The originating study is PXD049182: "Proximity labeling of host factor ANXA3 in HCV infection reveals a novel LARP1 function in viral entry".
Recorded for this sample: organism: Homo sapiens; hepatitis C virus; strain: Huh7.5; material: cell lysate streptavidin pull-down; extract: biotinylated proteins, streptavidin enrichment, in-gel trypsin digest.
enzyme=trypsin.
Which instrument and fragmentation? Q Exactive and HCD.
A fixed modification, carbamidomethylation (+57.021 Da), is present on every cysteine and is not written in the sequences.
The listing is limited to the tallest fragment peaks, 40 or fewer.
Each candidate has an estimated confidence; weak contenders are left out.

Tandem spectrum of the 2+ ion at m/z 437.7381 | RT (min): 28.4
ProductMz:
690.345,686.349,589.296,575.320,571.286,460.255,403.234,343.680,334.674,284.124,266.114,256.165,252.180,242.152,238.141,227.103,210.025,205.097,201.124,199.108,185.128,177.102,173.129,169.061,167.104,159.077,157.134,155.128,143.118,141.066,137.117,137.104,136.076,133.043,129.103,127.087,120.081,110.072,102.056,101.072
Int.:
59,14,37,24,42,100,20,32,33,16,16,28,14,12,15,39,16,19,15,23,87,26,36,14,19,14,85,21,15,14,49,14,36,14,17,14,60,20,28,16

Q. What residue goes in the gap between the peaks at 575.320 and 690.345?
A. The spacing of 115.025 matches aspartate (D), whose residue mass is 115.027.

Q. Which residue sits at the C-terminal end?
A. R, arginine.

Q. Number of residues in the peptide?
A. Number of residues: 8.

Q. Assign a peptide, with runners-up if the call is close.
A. ALGFVSDR[+10.0083]
Probability: 95%
Also possible: none

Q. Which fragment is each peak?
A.
- 185.13: b2
- 157.13: a2
- 120.08: Imm-F
- 690.35: b7
- 575.32: b6
- 242.15: b3

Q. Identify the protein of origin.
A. DNA-directed RNA polymerase II subunit RPB2 (POLR2B, P30876, Homo sapiens), residues 275 to 282.